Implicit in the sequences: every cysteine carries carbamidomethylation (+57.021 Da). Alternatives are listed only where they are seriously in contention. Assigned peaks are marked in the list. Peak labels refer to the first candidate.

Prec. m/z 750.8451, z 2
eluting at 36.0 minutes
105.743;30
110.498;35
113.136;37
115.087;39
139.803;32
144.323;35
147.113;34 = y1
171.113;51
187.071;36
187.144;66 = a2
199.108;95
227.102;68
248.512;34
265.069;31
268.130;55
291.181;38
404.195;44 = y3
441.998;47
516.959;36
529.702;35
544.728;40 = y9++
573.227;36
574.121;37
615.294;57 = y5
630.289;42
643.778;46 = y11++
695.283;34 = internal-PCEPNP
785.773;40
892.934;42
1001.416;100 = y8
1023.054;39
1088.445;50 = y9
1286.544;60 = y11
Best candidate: TLPTSPCEPNPCK
Estimated confidence: near certain, 99%
PTMs: only the fixed ones; Formula: C62H101N17O22S2; Theoretical neutral mass: 1499.6749 Da; Explained intensity: 35%; Backbone bonds with an ion: 6 of 12; Protein's organism: Sparus aurata; Order not shown by the fragments: T1-L2, P3-T4, P6-E8, P9-N10, P11-C12

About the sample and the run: Origin (species): Sparus aurata. Sample details: material: skin mucus; treatment: hypoxia. The proteins were cleaved with trypsin. Measurements were performed with Q Exactive as the instrument.